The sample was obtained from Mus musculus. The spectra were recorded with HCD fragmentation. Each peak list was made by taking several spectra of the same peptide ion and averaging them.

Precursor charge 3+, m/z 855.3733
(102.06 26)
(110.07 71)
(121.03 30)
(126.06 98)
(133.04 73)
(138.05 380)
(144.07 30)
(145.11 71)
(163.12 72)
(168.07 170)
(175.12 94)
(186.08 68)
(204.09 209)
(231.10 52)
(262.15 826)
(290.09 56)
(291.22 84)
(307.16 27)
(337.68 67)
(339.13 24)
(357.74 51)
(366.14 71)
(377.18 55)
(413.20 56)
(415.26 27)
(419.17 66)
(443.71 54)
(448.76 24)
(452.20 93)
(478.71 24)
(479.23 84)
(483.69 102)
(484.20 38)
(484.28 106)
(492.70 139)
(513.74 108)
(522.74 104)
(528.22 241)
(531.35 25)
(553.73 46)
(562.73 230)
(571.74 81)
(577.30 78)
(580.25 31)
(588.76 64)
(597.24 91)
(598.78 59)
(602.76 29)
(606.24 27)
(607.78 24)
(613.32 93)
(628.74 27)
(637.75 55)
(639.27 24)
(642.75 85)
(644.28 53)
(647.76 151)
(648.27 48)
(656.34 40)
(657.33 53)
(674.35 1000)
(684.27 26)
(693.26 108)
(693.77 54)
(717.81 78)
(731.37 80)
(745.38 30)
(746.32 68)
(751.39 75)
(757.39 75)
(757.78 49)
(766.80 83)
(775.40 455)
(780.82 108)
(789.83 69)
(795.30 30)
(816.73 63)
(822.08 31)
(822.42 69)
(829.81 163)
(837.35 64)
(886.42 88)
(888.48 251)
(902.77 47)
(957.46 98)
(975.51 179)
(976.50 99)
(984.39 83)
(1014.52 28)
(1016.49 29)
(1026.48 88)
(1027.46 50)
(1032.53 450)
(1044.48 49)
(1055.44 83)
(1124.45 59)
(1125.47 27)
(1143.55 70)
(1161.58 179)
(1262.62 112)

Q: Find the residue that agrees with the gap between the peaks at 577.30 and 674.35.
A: With a residue mass of 97.05, proline (P) matches the gap of 97.05.

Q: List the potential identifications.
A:
#1 (itraq4)-RNS(ph)EGSEASC(cam)TEGSLTPSLDSR [90%]
#2 (itraq4)-RNSEGS(ph)EASC(cam)TEGSLTPSLDSR [5%]
The peaks do not settle the modification site.

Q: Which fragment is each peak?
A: 102.06 (immonium E); 133.04 (immonium C(cam)); 145.11 (intact tag); 175.12 (y1); 231.10 (int(TE)); 262.15 (y2); 307.16 (b4-98^2+); 337.68 (y6^2+); 377.18 (y3); 413.20 (int(PSLD)); 415.26 (b2); 419.17 (b6-18^2+); 443.71 (b7-98^2+); 479.23 (b8-98^2+); 483.69 (b7-18^2+); 484.20 (b7-18^2+ M+1); 484.28 (b3-98); 492.70 (b7^2+); 522.74 (b9-98^2+); 528.22 (b8^2+); 562.73 (b9-18^2+); 571.74 (b9^2+); 577.30 (y5); 602.76 (b10-98^2+); 613.32 (b4-98); 642.75 (b10-18^2+); 656.34 (y6-18); 657.33 (y6-17); 674.35 (y6); 693.77 (b11-17^2+); 717.81 (b12-98^2+); 746.32 (b13-98^2+); 757.78 (b12-18^2+); 766.80 (b12^2+); 775.40 (y7); 789.83 (b14-98^2+); 795.30 (b13^2+); 829.81 (b14-18^2+); 886.42 (b7-98); 888.48 (y8); 957.46 (b8-98); 975.51 (y9); 976.50 (y9 M+1); 984.39 (b7); 1014.52 (y10-18); 1032.53 (y10); 1044.48 (b9-98); 1055.44 (b8); 1124.45 (b9-18); 1125.47 (b9-18 M+1); 1143.55 (y11-18); 1161.58 (y11); 1262.62 (y12)

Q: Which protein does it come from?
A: Rho GTPase-activating protein 21 (Arhgap21, Q6DFV3), residues 1654 to 1675.

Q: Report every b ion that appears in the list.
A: b2, b7, b8, b9, b12 and b13.